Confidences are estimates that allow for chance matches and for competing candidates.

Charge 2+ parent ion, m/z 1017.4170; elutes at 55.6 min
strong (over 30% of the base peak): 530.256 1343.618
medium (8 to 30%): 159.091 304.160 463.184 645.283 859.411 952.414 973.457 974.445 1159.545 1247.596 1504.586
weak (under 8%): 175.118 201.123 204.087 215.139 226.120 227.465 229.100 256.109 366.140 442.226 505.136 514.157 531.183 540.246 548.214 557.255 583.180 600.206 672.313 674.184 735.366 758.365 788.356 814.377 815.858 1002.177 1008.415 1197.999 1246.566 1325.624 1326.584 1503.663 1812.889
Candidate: WN(deam)DNC(cam)PSWNTIDPEER (0.80) or WNDN(deam)C(cam)PSWNTIDPEER (0.20)
These differ only in where the modification sits.
Ion assignments (best match): 159.091 (Imm-W) | 175.118 (y1) | 215.139 (internal TI) | 304.160 (y2) | 505.136 (internal N(deam)DNC(cam)) | 514.157 (b4-NH3) | 530.256 (y4) | 531.183 (b4) | 645.283 (y5) | 672.313 (y11 2+) | 674.184 (b5-NH3) | 758.365 (y6) | 859.411 (y7) | 973.457 (y8) | 1008.415 (parent-H2O 2+) | 1159.545 (y9) | 1246.566 (y10) | 1326.584 (y11-NH3) | 1343.618 (y11) | 1503.663 (y12) | 1504.586 (b12)

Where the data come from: Species of origin: Homo sapiens. Lysis, acetone precipitation, two-step trypsin digestion, high-pH fractionation into 8 fractions, nano-LC (3 h gradient, C18) on an Orbitrap mass spectrometer, MaxQuant SILAC quantification. Experimental condition: run type: fraction series; material: primary fibroblasts, quiescent; genotype: mixed 1:1: Atg5 knockout and wild type with vector; method: SILAC 13C6 Arg/Lys heavy (wild type) vs light (Atg5-/-), high-pH fractionation, Q Exactive; silac mix: heavy wild type plus vector, light Atg5-/-; fraction: fraction 2. Cleavage enzyme: trypsin. Fragmentation mode: HCD.